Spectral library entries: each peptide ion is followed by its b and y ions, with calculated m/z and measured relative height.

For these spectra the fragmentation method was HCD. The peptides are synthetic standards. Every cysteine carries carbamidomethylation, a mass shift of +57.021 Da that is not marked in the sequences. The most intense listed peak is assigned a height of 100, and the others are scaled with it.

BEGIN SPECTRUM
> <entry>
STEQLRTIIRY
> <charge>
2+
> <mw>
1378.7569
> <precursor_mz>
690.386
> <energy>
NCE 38
mass|abundance [%]|Ion
182.081|41|y1
189.087|87|b2
318.130|17|b3
338.182|54|y2
446.188|37|b4
451.266|58|y3
465.256|17|b8²⁺
531.825|54|y8²⁺
559.272|16|b5
564.350|45|y4
599.849|93|b10²⁺
646.870|23|y10²⁺
665.398|100|y5
715.373|38|b6
816.421|53|b7
929.505|94|b8
1042.589|94|b9
END SPECTRUM

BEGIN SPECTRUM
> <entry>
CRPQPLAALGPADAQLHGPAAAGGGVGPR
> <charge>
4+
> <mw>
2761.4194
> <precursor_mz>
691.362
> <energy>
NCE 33
mass|abundance [%]|Ion
175.119|9|y1
271.629|10|b4²⁺
272.172|2|y2
317.139|3|b2
320.155|26|b5²⁺
329.193|7|y3
376.697|34|b6²⁺
412.216|69|b7²⁺
447.734|56|b8²⁺
504.276|8|b9²⁺
532.787|11|b10²⁺
542.250|36|b4
552.289|13|y13²⁺
566.961|29|y19³⁺
585.968|3|y20³⁺
599.326|18|y7
608.831|4|y14²⁺
670.363|11|y8
672.860|7|y15²⁺
674.346|4|b13²⁺
708.379|26|y16²⁺
741.400|8|y9
752.387|17|b6
765.892|27|y17²⁺
801.411|19|y18²⁺
812.437|6|y10
823.424|26|b7
849.937|86|y19²⁺
878.448|100|y20²⁺
894.461|61|b8
909.490|21|y11
934.990|18|y21²⁺
966.512|52|y12
970.508|12|y22²⁺
1006.027|9|y23²⁺
1007.545|18|b9
1064.567|18|b10
1103.570|27|y13
1216.655|9|y14
END SPECTRUM

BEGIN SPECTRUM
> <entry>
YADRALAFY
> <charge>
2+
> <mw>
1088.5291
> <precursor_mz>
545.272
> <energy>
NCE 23
mass|abundance [%]|Ion
182.081|69|y1
235.108|5|b2
329.150|51|y2
345.682|1|b6²⁺
381.201|9|b7²⁺
400.187|6|y3
454.735|15|b8²⁺
506.236|1|b4
577.273|3|b5
690.357|26|b6
740.409|1|y6
761.394|100|b7
855.436|13|y7
908.462|100|b8
926.473|6|y8
END SPECTRUM

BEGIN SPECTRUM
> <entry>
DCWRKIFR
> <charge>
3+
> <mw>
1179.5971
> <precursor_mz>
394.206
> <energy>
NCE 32
mass|abundance [%]|Ion
175.119|19|y1
218.139|1|y3²⁺
276.065|5|b2
282.187|2|y4²⁺
322.187|35|y2
360.237|20|y5²⁺
430.216|1|b6²⁺
435.271|19|y3
453.277|100|y6²⁺
533.292|38|y7²⁺
563.366|12|y4
618.245|1|b4
746.340|3|b5
END SPECTRUM

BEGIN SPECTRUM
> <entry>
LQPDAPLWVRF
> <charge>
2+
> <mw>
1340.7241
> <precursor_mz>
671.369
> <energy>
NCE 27
mass|abundance [%]|Ion
166.086|1|y1
242.150|42|b2
322.187|2|y2
409.240|3|y6²⁺
421.256|2|y3
444.758|3|y7²⁺
525.267|1|b5
550.798|62|y9²⁺
607.335|4|y4
614.827|1|y10²⁺
720.419|2|y5
817.472|20|y6
888.509|19|y7
1003.536|6|y8
1100.589|100|y9
END SPECTRUM

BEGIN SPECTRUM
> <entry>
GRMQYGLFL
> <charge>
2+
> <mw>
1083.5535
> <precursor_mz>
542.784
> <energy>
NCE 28
mass|abundance [%]|Ion
132.102|18|y1
214.130|1|b2
279.170|44|y2
347.160|3|b6²⁺
403.703|7|b7²⁺
473.229|4|b4
477.237|2|b8²⁺
636.292|6|b5
693.314|18|b6
806.398|100|b7
953.466|31|b8
END SPECTRUM

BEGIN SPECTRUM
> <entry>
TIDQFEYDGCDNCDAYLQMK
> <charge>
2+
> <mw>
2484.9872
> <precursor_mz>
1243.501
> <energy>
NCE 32
mass|abundance [%]|Ion
215.139|100|b2
406.212|84|y3
519.296|98|y4
682.359|87|y5
709.281|48|y11²⁺
753.396|97|y6
868.423|45|y7
1142.497|74|y9
1474.576|98|y12
1589.603|63|y13
1752.666|96|y14
END SPECTRUM

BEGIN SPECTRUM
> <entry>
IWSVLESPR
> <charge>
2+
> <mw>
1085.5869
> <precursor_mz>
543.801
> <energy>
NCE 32
mass|abundance [%]|Ion
175.119|3|y1
272.172|28|y2
300.171|18|b2
301.169|3|y5²⁺
350.703|1|y6²⁺
359.204|11|y3
387.203|4|b3
486.271|1|b4
487.259|1|y8²⁺
488.246|12|y4
599.355|1|b5
601.330|24|y5
700.399|14|y6
787.431|100|y7
973.510|12|y8
END SPECTRUM

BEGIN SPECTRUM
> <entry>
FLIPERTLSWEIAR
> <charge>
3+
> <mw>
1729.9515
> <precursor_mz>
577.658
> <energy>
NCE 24
mass|abundance [%]|Ion
175.119|1|y1
261.160|28|b2
337.685|1|y5²⁺
359.240|1|y3
374.244|4|b3
381.201|1|y6²⁺
485.790|1|b8²⁺
488.283|1|y4
566.317|1|y9²⁺
630.838|1|y10²⁺
674.362|1|y5
679.365|100|y11²⁺
735.907|36|y12²⁺
761.394|2|y6
792.449|4|y13²⁺
857.488|1|b7
970.572|1|b8
1057.604|1|b9
END SPECTRUM

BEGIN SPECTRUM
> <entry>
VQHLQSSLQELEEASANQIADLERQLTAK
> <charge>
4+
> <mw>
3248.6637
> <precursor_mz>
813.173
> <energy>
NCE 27
mass|abundance [%]|Ion
147.113|6|y1
228.134|4|b2
319.198|2|y3
365.193|3|b3
390.704|2|b7²⁺
447.246|5|b8²⁺
478.277|3|b4
511.275|17|b9²⁺
553.300|3|y15³⁺
575.796|40|b10²⁺
606.336|10|b5
629.362|6|y11²⁺
632.338|18|b11²⁺
693.368|7|b6
696.859|12|b12²⁺
750.412|21|y13²⁺
761.381|14|b13²⁺
780.400|15|b7
785.931|27|y14²⁺
829.447|100|y15²⁺
864.966|56|y16²⁺
893.484|12|b8
929.487|53|y17²⁺
994.008|60|y18²⁺
1021.543|14|b9
1050.550|20|y19²⁺
1115.072|14|y20²⁺
1150.585|13|b10
1179.101|5|y21²⁺
END SPECTRUM